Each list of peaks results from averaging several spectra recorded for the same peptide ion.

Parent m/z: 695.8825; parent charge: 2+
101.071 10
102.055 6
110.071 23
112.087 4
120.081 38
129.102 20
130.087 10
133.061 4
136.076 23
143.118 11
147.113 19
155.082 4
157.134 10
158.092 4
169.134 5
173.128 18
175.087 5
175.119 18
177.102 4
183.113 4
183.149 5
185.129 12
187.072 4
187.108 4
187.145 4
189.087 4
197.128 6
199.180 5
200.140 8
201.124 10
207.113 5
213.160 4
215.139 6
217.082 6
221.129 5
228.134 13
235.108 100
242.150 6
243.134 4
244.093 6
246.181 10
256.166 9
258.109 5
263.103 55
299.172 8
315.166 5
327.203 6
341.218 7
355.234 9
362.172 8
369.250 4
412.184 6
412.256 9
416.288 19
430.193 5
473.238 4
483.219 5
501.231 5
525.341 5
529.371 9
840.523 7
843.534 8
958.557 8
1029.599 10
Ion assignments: [(120.081, "immonium F"), (129.102, "y1-18"), (130.087, "y1-17"), (147.113, "y1"), (173.128, "int SL-28"), (183.113, "int SL-18"), (187.072, "int AD"), (201.124, "int SL"), (213.160, "int LV"), (235.108, "a2"), (244.093, "int ADG"), (246.181, "y2"), (263.103, "b2"), (315.166, "int GGSL"), (362.172, "b3"), (416.288, "y4"), (529.371, "y5"), (843.534, "y9"), (958.557, "y10"), (1029.599, "y11")]
Likeliest peptide: DFVADGGSLIGLVK [75%] / DFVAN[Deamidated]GGSLIGLVK [10%]

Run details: Taxon: Escherichia coli. These are HCD spectra.